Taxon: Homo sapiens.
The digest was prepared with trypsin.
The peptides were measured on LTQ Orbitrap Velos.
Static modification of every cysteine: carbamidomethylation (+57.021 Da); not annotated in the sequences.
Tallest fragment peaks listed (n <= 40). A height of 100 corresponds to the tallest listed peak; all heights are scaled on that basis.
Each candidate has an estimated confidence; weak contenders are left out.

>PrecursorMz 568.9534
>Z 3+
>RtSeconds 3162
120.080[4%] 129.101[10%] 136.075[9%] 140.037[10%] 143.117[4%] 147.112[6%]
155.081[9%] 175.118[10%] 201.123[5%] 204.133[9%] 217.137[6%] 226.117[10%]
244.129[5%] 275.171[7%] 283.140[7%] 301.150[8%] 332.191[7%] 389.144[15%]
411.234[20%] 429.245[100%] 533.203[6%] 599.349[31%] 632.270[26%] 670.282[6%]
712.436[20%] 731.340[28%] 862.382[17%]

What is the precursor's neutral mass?
(m/z − 1.00728) × 3 = 1703.838 Da.

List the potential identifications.
KDCEVVMMIGLPGAGK - 99%

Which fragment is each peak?
129.101: y_1-H2O
147.112: y_1
155.081: internal-PG
204.133: y_2
226.117: b_2-H2O
244.129: b_2
275.171: y_3
283.140: internal-PGAG
332.191: y_4
429.245: y_5
533.203: b_4
599.349: y_7
632.270: b_5
712.436: y_8
731.340: b_6
862.382: b_7

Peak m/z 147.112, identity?
m/z 147.112 = y_1; the last residue (K), charge 1+.

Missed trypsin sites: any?
1 (after K1).